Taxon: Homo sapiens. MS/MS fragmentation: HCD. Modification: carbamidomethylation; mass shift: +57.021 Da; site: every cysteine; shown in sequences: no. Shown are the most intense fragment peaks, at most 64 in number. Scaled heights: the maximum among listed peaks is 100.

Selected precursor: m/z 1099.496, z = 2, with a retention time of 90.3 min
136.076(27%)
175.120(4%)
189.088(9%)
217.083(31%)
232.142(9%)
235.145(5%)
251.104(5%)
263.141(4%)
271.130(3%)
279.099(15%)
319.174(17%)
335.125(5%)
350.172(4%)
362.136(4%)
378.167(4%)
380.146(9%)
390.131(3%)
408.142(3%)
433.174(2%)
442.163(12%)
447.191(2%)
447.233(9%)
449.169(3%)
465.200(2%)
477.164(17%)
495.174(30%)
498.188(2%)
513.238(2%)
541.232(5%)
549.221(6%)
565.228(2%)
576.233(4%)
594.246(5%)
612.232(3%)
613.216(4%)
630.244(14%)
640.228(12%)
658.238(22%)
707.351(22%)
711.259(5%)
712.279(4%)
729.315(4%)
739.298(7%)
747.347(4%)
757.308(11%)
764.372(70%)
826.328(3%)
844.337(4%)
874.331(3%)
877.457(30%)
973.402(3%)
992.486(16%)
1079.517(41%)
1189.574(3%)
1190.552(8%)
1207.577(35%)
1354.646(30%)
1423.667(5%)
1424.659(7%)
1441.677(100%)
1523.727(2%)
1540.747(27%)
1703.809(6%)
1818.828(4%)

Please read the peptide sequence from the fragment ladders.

The precursor at m/z 1099.496 with charge 2+ has a neutral mass of 2196.977 Da.

y ions: C-terminus first, starting mass water plus a proton (19.018):
y1 175.120: +156.102 = R
y2 232.142: +57.022 = G
y3 319.174: +87.032 = S
y4 447.233: +128.059 = Q
y6 707.351: +260.118 = a gap, perhaps L/I + M(+15.99), or P + Y
y7 764.372: +57.021 = G
y8 877.457: +113.085 = L/I
y9 992.486: +115.029 = D
y10 1079.517: +87.031 = S
y11 1207.577: +128.060 = Q
y12 1354.646: +147.069 = F
y13 1441.677: +87.031 = S
y14 1540.747: +99.070 = V
y15 1703.809: +163.062 = Y
y16 1818.828: +115.019 = D
From the end of the y ladder to the whole peptide (MH+): 379.16 = residues left unassigned

From a start of one proton (1.007), the b ions read from the N-terminal end:
b2 217.083: +216.076 = a gap, perhaps D + T, or E + S
b3 380.146: +163.063 = Y
b4 495.174: +115.028 = D
b5 658.238: +163.064 = Y
b6 757.308: +99.070 = V
b7 844.337: +87.029 = S

Partial sequence: <216.076>YDYVSFQSDLG<260.118>QSGR. Mass does not tell L from I, so L stands for either.

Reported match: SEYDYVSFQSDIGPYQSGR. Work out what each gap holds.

216.076 Da is SE, whose residues add up to 216.075.
260.118 Da is PY, whose residues add up to 260.116.
Total: 2196.960 Da calculated, 2196.977 Da from the precursor.

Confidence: 0.99
Annotation:
mz,ion
136.076,Y immonium
175.120,y1
189.088,a2
217.083,b2
232.142,y2
235.145,int(YV-CO)
251.104,int(YD-CO)
263.141,int(YV)
279.099,int(YD)
319.174,y3
350.172,int(YVS)
362.136,b3-H2O
378.167,int(DYV)
380.146,b3
390.131,int(EYD-H2O)
408.142,int(EYD)
442.163,int(YDY)
447.233,y4
465.200,int(DYVS)
477.164,b4-H2O
495.174,b4
541.232,int(YDYV)
630.244,a5
640.228,b5-H2O
658.238,b5
707.351,y6
729.315,a6
739.298,b6-H2O
747.347,y7-NH3
757.308,b6
764.372,y7
826.328,b7-H2O
844.337,b7
877.457,y8
973.402,b8-H2O
992.486,y9
1079.517,y10
1189.574,y11-H2O
1190.552,y11-NH3
1207.577,y11
1354.646,y12
1423.667,y13-H2O
1424.659,y13-NH3
1441.677,y13
1523.727,y14-NH3
1540.747,y14
1703.809,y15
1818.828,y16